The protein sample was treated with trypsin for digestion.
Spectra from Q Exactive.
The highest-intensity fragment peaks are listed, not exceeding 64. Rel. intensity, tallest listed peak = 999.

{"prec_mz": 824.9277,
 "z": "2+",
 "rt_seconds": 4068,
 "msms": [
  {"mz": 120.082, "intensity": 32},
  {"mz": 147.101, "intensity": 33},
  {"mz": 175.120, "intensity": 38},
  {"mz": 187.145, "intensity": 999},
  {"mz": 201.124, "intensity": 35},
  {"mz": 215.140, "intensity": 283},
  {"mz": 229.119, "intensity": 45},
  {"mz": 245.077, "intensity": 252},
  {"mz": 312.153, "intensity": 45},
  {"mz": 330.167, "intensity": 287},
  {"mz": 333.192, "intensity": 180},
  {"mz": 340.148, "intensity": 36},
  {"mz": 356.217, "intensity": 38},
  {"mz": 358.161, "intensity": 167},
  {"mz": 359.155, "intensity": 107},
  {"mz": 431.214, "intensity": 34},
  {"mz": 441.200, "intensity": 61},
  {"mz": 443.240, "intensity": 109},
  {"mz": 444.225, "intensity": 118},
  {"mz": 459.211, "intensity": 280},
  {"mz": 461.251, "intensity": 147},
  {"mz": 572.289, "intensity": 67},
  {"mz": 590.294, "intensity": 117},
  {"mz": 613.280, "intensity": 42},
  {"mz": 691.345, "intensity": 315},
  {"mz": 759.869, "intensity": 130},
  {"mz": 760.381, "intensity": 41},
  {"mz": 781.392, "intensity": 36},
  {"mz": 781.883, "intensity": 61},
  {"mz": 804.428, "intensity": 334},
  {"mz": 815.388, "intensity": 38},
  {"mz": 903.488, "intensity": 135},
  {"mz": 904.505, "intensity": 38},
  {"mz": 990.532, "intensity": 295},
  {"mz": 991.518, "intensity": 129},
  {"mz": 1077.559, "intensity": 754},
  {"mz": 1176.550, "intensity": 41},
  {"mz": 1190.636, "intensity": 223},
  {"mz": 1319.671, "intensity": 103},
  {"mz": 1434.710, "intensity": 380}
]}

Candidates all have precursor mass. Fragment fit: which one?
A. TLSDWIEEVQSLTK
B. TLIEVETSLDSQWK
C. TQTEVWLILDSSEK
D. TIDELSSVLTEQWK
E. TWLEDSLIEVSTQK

The answer is D, TIDELSSVLTEQWK.

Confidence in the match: 99%
Fragment assignments:
333.192 → y2
461.251 → y3
590.294 → y4
691.345 → y5
804.428 → y6
903.488 → y7
990.532 → y8
1077.559 → y9
1190.636 → y10
1319.671 → y11
1434.710 → y12
215.140 → b2
330.167 → b3
459.211 → b4
572.289 → b5
444.225 → y3-NH3
443.240 → y7-H2O++
312.153 → b3-H2O
441.200 → b4-H2O
187.145 → a2
431.214 → a4
201.124 → LS internal
229.119 → ID internal
245.077 → DE internal
340.148 → IDE-H2O internal
358.161 → IDE internal
359.155 → TEQ internal